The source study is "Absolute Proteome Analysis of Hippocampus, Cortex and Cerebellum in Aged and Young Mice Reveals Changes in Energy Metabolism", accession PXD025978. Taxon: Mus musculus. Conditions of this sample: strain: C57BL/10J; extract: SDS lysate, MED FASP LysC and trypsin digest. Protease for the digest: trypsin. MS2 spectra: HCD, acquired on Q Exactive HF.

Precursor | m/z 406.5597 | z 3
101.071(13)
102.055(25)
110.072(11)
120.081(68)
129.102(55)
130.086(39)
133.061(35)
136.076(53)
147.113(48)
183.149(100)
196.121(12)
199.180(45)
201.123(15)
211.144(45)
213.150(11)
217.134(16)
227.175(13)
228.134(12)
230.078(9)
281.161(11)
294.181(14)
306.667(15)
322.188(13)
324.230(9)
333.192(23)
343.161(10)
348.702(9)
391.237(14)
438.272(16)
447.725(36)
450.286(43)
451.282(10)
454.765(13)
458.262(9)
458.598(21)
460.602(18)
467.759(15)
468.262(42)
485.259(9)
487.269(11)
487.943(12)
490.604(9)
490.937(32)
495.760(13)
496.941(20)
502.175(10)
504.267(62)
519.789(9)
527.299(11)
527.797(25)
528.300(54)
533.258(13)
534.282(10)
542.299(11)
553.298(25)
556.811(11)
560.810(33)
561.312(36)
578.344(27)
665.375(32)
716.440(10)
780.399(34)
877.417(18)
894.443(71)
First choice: PLLNDSQFRK
Match confidence: 0.99
Mass error: +0.7 ppm
Protein: Carnitine O-palmitoyltransferase 2, mitochondrial (Cpt2, P52825)
Organism: Mus musculus
Measured neutral mass: 1216.657 Da
Residues the ladder does not order: F8-R9
Explained peaks:
101.07 imm. Q
120.08 imm. F
129.10 y1-H2O
130.09 y1-NH3
147.11 y1
183.15 a2
199.18 int. LL-CO
211.14 b2
217.13 y3-NH3++
227.18 int. LL
228.13 int. LN
230.08 int. ND
281.16 y4-NH3++
324.23 b3
333.19 y5++
343.16 int. LND
438.27 b4
447.73 y7++
450.29 y3
495.76 y8-NH3++
504.27 y8++
553.30 b5
560.81 y9++
561.31 y4-NH3
578.34 y4
665.38 y5
780.40 y6
877.42 y7-NH3
894.44 y7